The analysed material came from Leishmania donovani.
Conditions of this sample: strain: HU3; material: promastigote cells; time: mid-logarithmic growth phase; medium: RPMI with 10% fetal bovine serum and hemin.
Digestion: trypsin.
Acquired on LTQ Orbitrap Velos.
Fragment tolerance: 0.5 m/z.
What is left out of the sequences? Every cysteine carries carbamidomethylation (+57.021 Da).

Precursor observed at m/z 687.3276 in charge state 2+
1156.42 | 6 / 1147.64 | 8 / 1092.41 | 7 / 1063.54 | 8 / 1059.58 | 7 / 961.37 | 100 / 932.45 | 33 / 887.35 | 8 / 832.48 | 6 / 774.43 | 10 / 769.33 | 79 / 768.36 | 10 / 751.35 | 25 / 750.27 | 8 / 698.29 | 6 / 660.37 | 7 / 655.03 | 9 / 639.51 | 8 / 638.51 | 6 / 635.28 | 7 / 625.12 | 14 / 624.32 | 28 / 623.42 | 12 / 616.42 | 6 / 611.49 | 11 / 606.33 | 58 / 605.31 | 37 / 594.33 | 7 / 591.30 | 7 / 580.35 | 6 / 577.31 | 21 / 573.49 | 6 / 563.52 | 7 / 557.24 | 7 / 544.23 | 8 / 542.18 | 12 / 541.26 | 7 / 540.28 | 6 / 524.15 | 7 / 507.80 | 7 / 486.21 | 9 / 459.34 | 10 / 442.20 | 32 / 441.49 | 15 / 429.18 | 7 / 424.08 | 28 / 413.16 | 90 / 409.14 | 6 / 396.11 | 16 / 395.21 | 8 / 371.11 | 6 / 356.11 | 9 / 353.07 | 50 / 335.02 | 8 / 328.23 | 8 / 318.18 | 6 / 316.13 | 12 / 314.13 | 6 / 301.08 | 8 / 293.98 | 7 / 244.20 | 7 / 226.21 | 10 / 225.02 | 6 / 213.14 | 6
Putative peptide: [-17.0265]-QDGSAYYFSKPK
Certainty: 0.99
Other candidates: -
Modifications: cyclisation to pyroglutamate on the N-terminus
Formula: C64H88N14O20
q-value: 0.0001
Source protein: Nascent polypeptide-associated complex subunit beta (CGC20_28025, A0A3S7XBD2)
Species: Leishmania donovani
Order not shown by the fragments: Q1-D2, G3-S4, S9-K10, P11-K12
Peak labels: 226.21 (y2-H2O), 244.20 (y2), 353.07 (b4-H2O), 371.11 (b4), 424.08 (b5-H2O), 442.20 (b5), 459.34 (y4), 577.31 (a6), 605.31 (b6), 606.33 (y5), 750.27 (b7-H2O), 751.35 (b7-NH3 or y6-H2O), 768.36 (b7), 769.33 (y6), 887.35 (a8), 932.45 (y7), 1147.64 (y10)